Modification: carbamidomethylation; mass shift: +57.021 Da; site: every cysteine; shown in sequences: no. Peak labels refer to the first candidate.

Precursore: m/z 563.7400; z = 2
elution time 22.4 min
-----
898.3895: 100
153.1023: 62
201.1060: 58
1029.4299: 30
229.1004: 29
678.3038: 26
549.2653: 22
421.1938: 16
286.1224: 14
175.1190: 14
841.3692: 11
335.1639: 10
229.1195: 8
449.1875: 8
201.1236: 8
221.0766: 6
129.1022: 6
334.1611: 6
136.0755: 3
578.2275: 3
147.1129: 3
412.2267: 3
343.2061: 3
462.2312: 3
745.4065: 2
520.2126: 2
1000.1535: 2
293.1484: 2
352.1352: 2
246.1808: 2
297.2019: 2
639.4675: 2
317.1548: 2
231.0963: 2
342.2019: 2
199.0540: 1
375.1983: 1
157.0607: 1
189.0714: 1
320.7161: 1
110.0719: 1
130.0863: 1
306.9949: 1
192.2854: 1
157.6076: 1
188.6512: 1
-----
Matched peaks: 175.1190: y1 +R, 375.1983: y3 +AE, 462.2312: y4 +S, 549.2653: y5 +S, 678.3038: y6 +E, 841.3692: y7 +Y, 898.3895: y8 +G, 1029.4299: y9 +M, 229.1004: b2 +PM, 286.1224: b3 +G, 449.1875: b4 +Y, 578.2275: b5 +E, 201.1060: a2, 421.1938: a4, 189.0714: int MG, 352.1352: int MGY, 136.0755: imm(Y)
Shortlist: {"PMGYESSAER": "90%"}
Chemical formula: C46H71N13O18S; Theoretical neutral mass: 1125.4761 Da; Precursor mass error: -9.4 ppm; Cleavages seen: 8 of 9; Source protein: Ubiquitin-conjugating enzyme E2 G2 (UBE2G2, P60604); Measured neutral mass: 1125.465 Da; Stretches of unproven order: A8-E9

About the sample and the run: In terms of species, the sample is from Homo sapiens. Frag. method: HCD.